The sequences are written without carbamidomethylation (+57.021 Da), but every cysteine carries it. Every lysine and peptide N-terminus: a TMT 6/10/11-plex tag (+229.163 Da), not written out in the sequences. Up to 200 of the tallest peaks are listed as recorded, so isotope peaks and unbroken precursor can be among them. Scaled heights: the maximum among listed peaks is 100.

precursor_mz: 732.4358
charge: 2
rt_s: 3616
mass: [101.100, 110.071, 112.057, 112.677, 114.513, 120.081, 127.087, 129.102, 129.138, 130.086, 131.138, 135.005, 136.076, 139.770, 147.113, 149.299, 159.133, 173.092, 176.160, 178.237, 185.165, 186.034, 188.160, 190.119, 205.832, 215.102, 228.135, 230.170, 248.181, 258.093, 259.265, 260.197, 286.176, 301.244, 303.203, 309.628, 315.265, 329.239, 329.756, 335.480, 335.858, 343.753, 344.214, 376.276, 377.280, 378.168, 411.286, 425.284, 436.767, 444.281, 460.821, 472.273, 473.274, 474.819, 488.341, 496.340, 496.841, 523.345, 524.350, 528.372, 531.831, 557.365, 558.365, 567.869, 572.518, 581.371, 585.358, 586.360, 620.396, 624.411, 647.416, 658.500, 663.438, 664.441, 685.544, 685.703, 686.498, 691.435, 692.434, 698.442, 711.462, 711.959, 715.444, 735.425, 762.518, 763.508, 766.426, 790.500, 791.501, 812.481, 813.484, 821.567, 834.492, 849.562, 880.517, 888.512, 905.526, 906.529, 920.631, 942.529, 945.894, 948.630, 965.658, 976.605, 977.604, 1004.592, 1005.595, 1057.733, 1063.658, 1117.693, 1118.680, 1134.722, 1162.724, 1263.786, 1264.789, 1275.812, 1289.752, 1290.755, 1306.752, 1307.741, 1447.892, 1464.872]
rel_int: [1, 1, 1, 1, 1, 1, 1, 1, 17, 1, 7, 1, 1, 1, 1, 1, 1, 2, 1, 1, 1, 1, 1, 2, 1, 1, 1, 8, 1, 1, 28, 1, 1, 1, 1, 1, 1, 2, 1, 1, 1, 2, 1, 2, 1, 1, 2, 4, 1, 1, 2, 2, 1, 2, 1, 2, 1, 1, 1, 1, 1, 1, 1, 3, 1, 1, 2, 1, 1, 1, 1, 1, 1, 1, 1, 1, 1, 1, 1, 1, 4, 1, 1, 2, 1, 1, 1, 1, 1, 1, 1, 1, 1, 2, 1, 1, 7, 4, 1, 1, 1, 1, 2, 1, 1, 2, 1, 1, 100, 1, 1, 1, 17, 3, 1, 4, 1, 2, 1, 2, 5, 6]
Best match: NQLINEFK
Probability: 0.90
Also possible: -
Chemical formula: C61[13C]8H112N14[15N]2O18 | Theoretical neutral mass: 1462.8550 Da | From protein: Small ribosomal subunit protein uS15 (rpsO, P21473) | Location: 9-16 | Species: Bacillus subtilis | Neutral mass: 1462.857 Da
Peak labels: imm(F) (120.08), reporter ion (129.14), reporter ion (131.14), tag ion (230.17), b1 (344.21), y1 (376.28), y1 M+1 (377.28), a2 (444.28), b2 (472.27), b2 M+1 (473.27), y2 (523.35), y2 M+1 (524.35), a3 (557.37), a3 M+1 (558.37), b3 (585.36), b3 M+1 (586.36), b4 (698.44), y4 (766.43), b5 (812.48), b5 M+1 (813.48)

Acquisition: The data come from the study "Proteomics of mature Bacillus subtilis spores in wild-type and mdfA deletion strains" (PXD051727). The material is from Bacillus subtilis PY79. Sample conditions: strain: PY79; material: mature spores; extract: high pH reversed-phase peptide fraction; fraction: 5. The proteins were cleaved with trypsin. The instrument was Orbitrap Fusion.